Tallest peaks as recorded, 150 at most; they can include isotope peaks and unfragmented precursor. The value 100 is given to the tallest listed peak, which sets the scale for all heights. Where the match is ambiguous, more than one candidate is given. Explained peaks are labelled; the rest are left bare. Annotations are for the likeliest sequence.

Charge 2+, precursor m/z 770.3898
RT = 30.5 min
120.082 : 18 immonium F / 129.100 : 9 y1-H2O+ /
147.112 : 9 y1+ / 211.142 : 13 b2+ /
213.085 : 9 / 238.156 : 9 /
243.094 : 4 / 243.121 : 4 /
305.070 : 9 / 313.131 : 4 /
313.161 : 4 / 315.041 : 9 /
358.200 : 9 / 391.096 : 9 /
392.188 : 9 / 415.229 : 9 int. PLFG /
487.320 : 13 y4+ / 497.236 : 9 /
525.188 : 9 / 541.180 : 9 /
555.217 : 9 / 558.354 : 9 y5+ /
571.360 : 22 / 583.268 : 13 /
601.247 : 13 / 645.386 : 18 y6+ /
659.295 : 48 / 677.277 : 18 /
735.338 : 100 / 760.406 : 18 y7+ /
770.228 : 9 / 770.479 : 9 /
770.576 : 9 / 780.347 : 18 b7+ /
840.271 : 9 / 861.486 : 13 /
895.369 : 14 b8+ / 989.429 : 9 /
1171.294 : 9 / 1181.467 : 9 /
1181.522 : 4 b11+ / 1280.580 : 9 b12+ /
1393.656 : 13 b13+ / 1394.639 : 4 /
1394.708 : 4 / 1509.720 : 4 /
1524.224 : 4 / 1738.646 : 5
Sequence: LPLFGC(triox)TDSAQVLK 0.85; something unlisted 0.15
Modifications: trioxidation on C6 | Molecular formula: C67H110N16O23S | Theoretical neutral mass: 1538.7650 Da | Precursor error: +0.0 ppm | Share of listed intensity explained: 29% | Backbone bonds with an ion: 8 of 13

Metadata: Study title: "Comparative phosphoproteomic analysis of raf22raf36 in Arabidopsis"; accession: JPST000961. The specimen is from Arabidopsis thaliana. Phosphopeptide-enriched protein digests from Arabidopsis plants analysed by LC-MS/MS on a TripleTOF 5600. Digested with trypsin. For these measurements the instrument was TripleTOF 5600.